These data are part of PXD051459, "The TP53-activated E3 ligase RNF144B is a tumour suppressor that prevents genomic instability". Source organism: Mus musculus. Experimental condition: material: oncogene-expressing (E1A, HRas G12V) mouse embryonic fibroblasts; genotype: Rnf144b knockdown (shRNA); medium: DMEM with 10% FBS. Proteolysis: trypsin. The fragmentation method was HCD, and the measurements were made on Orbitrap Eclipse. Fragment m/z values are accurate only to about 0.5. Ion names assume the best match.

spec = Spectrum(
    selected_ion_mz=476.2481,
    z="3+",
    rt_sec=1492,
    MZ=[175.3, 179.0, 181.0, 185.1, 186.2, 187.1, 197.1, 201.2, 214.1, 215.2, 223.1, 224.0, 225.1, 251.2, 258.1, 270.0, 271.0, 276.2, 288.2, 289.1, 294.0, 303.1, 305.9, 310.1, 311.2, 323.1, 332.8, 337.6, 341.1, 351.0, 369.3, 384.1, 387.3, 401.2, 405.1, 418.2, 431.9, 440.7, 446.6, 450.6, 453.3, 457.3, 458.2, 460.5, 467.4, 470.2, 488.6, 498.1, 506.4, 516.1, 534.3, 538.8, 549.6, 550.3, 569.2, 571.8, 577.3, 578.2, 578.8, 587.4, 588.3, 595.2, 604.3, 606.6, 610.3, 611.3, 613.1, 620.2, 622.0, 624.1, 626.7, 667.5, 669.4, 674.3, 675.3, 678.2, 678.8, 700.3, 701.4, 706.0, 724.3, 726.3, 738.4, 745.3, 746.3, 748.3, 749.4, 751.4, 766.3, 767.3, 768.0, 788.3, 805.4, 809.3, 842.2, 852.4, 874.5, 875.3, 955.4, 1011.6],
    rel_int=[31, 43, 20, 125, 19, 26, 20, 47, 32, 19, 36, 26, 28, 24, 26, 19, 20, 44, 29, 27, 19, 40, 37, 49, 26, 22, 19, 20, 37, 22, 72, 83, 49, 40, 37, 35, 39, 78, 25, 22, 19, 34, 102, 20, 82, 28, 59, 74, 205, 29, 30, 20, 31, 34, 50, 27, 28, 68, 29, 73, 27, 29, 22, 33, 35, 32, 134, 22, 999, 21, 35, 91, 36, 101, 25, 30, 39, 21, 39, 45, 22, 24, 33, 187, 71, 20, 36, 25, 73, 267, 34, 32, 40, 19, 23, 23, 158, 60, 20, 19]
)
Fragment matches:
y2	288.2
y3	401.2
y5	587.4
y6	674.3
y7	745.3
y8	874.5
y9(2+)	506.4
y12(2+)	622.0
b2	185.1
y3-17	384.1
y12-18(2+) or y12-17(2+)	613.1
y5+i	588.3
y6+i	675.3
y7+i	746.3
y8+i	875.3
Best candidate: ALSGSHEASGEILR - secure, 99%
Modified residues: none
Molecular formula: C59H99N19O22
Matched intensity: 42%
Cleavages seen: 8 of 13
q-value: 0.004
Measured neutral mass: 1425.722 Da
Peptide ends: one end was not made by the enzyme
Residues whose order the peaks leave open: A1-L2, S3-S5, G10-E11, L13-R14